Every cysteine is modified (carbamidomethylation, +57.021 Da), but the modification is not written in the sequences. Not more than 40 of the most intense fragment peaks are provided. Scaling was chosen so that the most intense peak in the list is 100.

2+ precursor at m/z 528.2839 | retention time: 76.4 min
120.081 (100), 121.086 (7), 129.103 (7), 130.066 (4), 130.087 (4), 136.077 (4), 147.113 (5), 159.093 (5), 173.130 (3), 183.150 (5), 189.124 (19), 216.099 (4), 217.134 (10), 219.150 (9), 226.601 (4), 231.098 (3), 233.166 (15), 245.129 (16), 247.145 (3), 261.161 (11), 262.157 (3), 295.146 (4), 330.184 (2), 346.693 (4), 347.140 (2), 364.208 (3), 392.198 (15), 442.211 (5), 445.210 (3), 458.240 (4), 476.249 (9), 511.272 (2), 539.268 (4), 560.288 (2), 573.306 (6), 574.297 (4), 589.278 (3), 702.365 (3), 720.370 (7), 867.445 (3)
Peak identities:
imm F: 120.081
y2: 189.124
internal-PF: 245.129
a2: 233.166
internal-PFF: 392.198
b2: 261.161
internal-PF-28: 217.134
internal-FV-28: 219.150
b4: 476.249
imm F iso1: 121.086
b6: 720.370
b5: 573.306
internal-FF: 295.146
internal-SQ: 216.099
b4-18: 458.240
b6-18: 702.365
internal-FV: 247.145
b7: 867.445
b3-18: 330.184
ID: FLSQPFFVA
Confidence: 98%
Close rivals: none in contention
Modifications: none; Precursor error: +4.2 ppm; Explained intensity: 76%; Protein: ATP synthase subunit beta, chloroplastic (atpB, P19366); Species: Arabidopsis thaliana; Termini: one end was not made by the enzyme; Residues the ladder does not order: F1-L2, S3-Q4, V8-A9

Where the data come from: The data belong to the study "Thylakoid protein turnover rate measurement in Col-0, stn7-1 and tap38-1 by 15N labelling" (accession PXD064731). Sample: Arabidopsis thaliana. Sample details: strain: Col-0; genotype: wild type; treatment: 15N metabolic labelling. Enzymatic digestion was performed using trypsin. How were the spectra acquired? On Orbitrap Exploris 240, using HCD.